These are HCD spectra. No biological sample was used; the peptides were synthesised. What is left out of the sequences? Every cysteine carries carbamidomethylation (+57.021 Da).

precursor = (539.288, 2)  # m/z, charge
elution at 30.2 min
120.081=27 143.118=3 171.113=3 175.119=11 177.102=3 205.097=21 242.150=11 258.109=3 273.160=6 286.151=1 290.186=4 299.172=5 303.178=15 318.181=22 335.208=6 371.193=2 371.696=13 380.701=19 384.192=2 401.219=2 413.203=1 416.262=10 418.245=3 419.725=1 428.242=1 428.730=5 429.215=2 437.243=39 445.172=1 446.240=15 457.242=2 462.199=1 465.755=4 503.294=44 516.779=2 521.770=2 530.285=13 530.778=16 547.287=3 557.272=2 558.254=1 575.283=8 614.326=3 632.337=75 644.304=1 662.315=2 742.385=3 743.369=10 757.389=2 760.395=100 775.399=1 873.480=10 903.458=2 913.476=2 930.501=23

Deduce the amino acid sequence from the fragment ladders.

Taking the precursor at m/z 539.288 with its charge of 2+, we get a neutral mass of 1076.561 Da.

y series | from C-terminus | start H2O + H+ (19.018):
y1 175.119: +156.101 = R
y2 303.178: +128.059 = Q
y3 416.262: +113.084 = L/I
y4 503.294: +87.032 = S
y5 632.337: +129.043 = E
y6 760.395: +128.058 = Q
y7 873.480: +113.085 = L/I
y8 930.501: +57.021 = G
Subtract the last y ion from the whole peptide (MH+): 147.07 = F

b fragments, read from the N-terminus, starting with one proton (1.007):
b2 205.097: +204.090 = a gap that fits F + G (order open)
b3 318.181: +113.084 = L/I
b4 446.240: +128.059 = Q
b5 575.283: +129.043 = E
b6 662.315: +87.032 = S
b7 775.399: +113.084 = L/I
b8 903.458: +128.059 = Q
Beyond the last b ion, up to the whole peptide (MH+, less water): 156.10 = R

FGIQESIQR matches; calculated mass 1076.561 Da. Note that the steps do not separate L from I.

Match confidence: 0.99
Matched peaks:
mz,ion
175.12,y(1) +R
303.18,y(2) +Q
416.26,y(3) +I
503.29,y(4) +S
632.34,y(5) +E
760.40,y(6) +Q
380.70,y(6)(2+)
873.48,y(7) +I
437.24,y(7)(2+)
930.50,y(8) +G
465.76,y(8)(2+)
205.10,b(2) +FG
318.18,b(3) +I
446.24,b(4) +Q
575.28,b(5) +E
662.32,b(6) +S
775.40,b(7) +I
903.46,b(8) +Q
286.15,y(2)-NH3
614.33,y(5)-H2O
742.39,y(6)-H2O
743.37,y(6)-NH3
371.70,y(6)-H2O(2+)
428.24,y(7)-H2O(2+)
428.73,y(7)-NH3(2+)
913.48,y(8)-NH3
457.24,y(8)-NH3(2+)
429.22,b(4)-NH3
557.27,b(5)-H2O
558.25,b(5)-NH3
644.30,b(6)-H2O
757.39,b(7)-H2O
177.10,a(2)
290.19,a(3)
418.25,a(4)
547.29,a(5)
530.29,precursor-H2O(2+)
530.78,precursor-NH3(2+)
143.12,int GI-CO
171.11,int GI
242.15,int IQ
258.11,int QE
299.17,int GIQ
371.19,int IQE
120.08,imm F